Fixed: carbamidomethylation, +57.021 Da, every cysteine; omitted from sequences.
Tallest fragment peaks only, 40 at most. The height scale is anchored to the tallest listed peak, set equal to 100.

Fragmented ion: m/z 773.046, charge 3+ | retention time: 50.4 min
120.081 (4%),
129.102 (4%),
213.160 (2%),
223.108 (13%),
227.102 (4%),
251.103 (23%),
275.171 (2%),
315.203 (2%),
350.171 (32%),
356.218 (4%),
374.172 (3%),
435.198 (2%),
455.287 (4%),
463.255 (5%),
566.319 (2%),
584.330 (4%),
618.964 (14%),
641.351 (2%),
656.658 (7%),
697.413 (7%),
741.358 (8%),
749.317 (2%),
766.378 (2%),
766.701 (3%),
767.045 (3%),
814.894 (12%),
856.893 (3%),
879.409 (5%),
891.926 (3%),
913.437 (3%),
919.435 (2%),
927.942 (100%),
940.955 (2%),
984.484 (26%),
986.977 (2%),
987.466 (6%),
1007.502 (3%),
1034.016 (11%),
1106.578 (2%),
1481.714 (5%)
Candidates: {"SYVLPEFPYDVKCMLAEQK": "99%"}
Mods: only the fixed ones
Theoretical neutral mass: 2316.1170 Da
Matched intensity: 83%
Bond coverage: 9 of 18
Measured neutral mass: 2316.116 Da
Assigned peaks:
  275.171 y2 +QK
  879.409 y7
  1007.502 y8 +K
  1106.578 y9 +V
  1481.714 y12 +PYD
  741.358 y12^2
  814.894 y13^2 +F
  927.942 y15^2 +PE
  984.484 y16^2 +L
  656.658 y16^3
  1034.016 y17^2 +V
  251.103 b2 +SY
  350.171 b3 +V
  463.255 b4 +L
  129.102 y1-H2O
  919.435 y15-NH3^2
  856.893 b14-NH3^2
  913.437 b15-NH3^2
  223.108 a2
  767.045 precursor-H2O^3
  213.160 int. VL
  227.102 int. PE
  374.172 int. PEF
  749.317 int. PEFPYD
  120.081 immonium F

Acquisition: The sample: run type: standard. These are HCD spectra. Material: synthetic peptides.